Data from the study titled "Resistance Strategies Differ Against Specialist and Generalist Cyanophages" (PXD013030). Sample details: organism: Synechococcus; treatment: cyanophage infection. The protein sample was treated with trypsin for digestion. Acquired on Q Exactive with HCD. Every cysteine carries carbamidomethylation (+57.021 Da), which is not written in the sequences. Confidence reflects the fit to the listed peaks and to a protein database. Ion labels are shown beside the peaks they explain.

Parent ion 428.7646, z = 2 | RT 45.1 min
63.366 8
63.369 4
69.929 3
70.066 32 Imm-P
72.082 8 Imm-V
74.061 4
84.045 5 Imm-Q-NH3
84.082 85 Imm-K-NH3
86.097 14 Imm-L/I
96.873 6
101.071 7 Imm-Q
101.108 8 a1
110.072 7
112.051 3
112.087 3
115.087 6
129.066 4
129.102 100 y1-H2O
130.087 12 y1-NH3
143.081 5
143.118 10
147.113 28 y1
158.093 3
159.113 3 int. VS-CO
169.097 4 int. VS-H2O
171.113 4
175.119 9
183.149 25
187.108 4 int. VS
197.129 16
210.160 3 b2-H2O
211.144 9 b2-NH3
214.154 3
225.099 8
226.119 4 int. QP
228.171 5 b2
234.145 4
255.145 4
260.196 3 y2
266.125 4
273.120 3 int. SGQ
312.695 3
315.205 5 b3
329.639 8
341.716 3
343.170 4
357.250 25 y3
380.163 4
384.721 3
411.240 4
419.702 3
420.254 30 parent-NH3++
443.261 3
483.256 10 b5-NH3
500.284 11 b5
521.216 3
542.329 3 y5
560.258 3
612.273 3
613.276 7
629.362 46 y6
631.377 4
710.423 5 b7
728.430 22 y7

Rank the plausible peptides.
{"KVSGQPIK": 0.90}